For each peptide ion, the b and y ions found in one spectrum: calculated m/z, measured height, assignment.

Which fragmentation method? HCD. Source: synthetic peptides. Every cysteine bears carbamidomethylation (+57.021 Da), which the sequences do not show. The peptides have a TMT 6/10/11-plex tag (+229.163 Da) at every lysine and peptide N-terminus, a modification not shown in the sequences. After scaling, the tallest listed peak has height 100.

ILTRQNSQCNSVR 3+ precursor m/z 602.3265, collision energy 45
175.119:100.00 y1
274.187:7.00 y2
343.254:29.00 b1
357.247:3.00 b4 2+
361.219:6.00 y3
456.338:23.00 b2
475.262:9.00 y4
478.298:5.00 b6 2+
521.814:6.00 b7 2+
557.386:11.00 b3
585.843:10.00 b8 2+
635.293:12.00 y5
665.859:4.00 b9 2+
722.880:11.00 b10 2+
763.352:5.00 y6
815.930:4.00 b12 2+
850.384:8.00 y7
964.427:10.00 y8
1092.485:7.00 y9

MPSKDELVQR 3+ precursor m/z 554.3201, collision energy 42
175.119:100.00 y1
303.178:12.00 y2
361.211:81.98 b1
402.246:10.00 y3
451.780:10.00 b4 2+
509.294:66.02 b5 2+
515.330:25.00 y4
545.295:4.00 b3
558.832:4.00 y7 2+
573.815:99.02 b6 2+
602.348:9.00 y8 2+
630.357:42.99 b7 2+
644.373:49.00 y5
650.875:85.99 y9 2+
679.891:10.00 b8 2+
743.921:8.00 b9 2+
759.400:8.00 y6
1146.623:8.00 b6
1203.689:2.00 y8
1300.742:1.00 y9

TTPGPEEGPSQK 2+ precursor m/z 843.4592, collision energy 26
331.218:27.00 b1
376.276:17.00 y1
432.266:100.00 b2
504.334:5.00 y2
586.340:9.00 b4
627.830:54.00 y10 2+
678.354:23.00 y11 2+
688.419:8.00 y4
745.441:37.01 y5
812.435:24.00 b6
874.483:15.00 y6
941.478:30.00 b7
998.499:6.00 b8
1100.578:8.00 y8
1157.600:8.00 y9
1254.653:83.98 y10
1310.643:8.00 b11
1355.700:15.00 y11

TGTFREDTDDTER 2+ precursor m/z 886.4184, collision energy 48
175.119:100.00 y1
304.162:12.00 y2
331.218:15.00 b1
388.239:13.00 b2
405.209:54.98 y3
489.287:22.00 b3
518.767:5.00 b7 2+
520.236:29.00 y4
626.804:4.00 b9 2+
636.355:10.00 b4
684.317:3.00 b10 2+
736.311:13.00 y6
792.457:3.00 b5
851.338:3.00 y7
921.499:2.00 b6
1036.526:4.00 b7
1252.601:2.00 b9
1367.628:2.00 b10

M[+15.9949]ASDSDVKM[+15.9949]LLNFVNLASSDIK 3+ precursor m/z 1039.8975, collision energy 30
376.276:50.00 y1
489.360:100.00 y2
650.302:16.66 b4
691.419:16.66 y4
778.451:66.65 y5
784.907:16.66 b10 2+
841.449:33.33 b11 2+
849.488:66.65 y6
852.361:33.33 b6
898.470:16.66 b12 2+
962.572:16.66 y7
972.005:33.33 b13 2+
1021.539:33.33 b14 2+
1076.615:83.35 y8
1078.560:16.66 b15 2+
1133.666:33.33 y16 2+
1135.102:16.66 b16 2+
1170.621:16.66 b17 2+
1175.683:33.33 y9
1234.695:16.66 y18 2+
1315.166:33.33 b20 2+
1371.708:16.66 b21 2+
1436.795:33.33 y11